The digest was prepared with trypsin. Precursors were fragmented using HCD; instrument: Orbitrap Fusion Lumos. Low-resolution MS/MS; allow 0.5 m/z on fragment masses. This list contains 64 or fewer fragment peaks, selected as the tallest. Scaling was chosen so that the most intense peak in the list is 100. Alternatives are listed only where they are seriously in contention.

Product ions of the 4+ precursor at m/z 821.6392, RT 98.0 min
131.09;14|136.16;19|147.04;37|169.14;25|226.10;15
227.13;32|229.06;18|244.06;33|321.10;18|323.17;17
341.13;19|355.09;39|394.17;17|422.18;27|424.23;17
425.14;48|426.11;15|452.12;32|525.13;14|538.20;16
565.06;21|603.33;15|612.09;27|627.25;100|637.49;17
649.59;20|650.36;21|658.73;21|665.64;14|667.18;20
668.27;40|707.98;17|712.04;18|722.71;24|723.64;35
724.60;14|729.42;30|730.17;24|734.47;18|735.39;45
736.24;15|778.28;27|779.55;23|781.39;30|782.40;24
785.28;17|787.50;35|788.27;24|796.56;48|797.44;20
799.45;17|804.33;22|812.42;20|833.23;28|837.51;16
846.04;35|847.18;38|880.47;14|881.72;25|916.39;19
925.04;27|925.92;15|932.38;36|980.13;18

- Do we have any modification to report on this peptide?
  None to report.

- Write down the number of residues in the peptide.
  Length: 30 residues.

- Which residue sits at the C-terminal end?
  That is lysine (K).

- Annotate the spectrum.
  147.04	y1 +K
787.50	y6
394.17	y6(2+)
538.20	y9(2+) +NSS
796.56	y14(2+)
846.04	y15(2+) +V
881.72	y16(2+) +A
925.04	y17(2+) +S
244.06	b2 +EN
341.13	b3 +P
668.27	b6 +VLD
781.39	b7 +I
880.47	b8 +V
847.18	b16(2+)
226.10	b2-H2O
422.18	b4-H2O

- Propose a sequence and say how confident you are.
  ENPVLDIVSNPEQSAVEQGDSNSSFNEHLK [0.99]

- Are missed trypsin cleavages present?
  Zero missed sites.

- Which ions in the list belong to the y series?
  y1, y6, y9, y14, y15, y16 and y17.

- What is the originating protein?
  TP53-binding protein 1 (Tp53bp1, P70399), residues 60 to 89; it is shared, with other genes numbering 1.